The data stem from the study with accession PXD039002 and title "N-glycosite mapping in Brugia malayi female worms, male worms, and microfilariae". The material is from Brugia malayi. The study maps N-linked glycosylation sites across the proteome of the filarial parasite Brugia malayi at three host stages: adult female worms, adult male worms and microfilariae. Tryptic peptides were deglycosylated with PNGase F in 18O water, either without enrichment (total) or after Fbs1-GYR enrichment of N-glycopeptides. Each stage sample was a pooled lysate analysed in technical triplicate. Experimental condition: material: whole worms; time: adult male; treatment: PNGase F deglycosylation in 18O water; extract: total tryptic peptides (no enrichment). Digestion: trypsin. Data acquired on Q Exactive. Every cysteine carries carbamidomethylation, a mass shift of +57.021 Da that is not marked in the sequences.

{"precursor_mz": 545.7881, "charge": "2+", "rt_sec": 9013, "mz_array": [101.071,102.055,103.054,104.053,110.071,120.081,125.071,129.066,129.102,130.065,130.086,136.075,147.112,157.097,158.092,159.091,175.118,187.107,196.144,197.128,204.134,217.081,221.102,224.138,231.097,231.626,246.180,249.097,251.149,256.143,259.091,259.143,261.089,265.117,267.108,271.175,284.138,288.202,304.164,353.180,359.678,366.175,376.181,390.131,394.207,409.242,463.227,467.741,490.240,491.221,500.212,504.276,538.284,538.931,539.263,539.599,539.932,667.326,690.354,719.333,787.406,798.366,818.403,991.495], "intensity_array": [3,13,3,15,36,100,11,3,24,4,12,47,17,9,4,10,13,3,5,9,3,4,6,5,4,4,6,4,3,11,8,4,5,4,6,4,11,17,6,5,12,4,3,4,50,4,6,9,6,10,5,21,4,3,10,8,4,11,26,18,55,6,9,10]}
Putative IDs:
  VGFPWSEIR (prob. 0.99)
Mods: none
Elemental formula: C52H75N13O13
Intensity explained: 53%
Cleavages seen: 7 of 8
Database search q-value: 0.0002
Species: Brugia malayi
Measured neutral mass: 1089.562 Da
Residues whose order the peaks leave open: S6-E7
Ions assigned:
102.055 → Imm-E
120.081 → Imm-F
129.102 → a2
157.097 → b2
158.092 → y1-NH3
159.091 → Imm-W
175.118 → y1
217.081 → internal-SE
256.143 → internal-PW-CO
271.175 → y2-NH3
284.138 → internal-PW
288.202 → y2
304.164 → b3
394.207 → y6 2+
467.741 → y7 2+
500.212 → internal-PWSE
504.276 → y4
690.354 → y5
787.406 → y6
991.495 → y8
Probably mixed in: QLEHLDVMEEYVK, charge 3, m/z 544.94; its peaks: y1 147.112, y2 246.180, y3 409.242, y4 538.284, y5 667.326, y6 798.366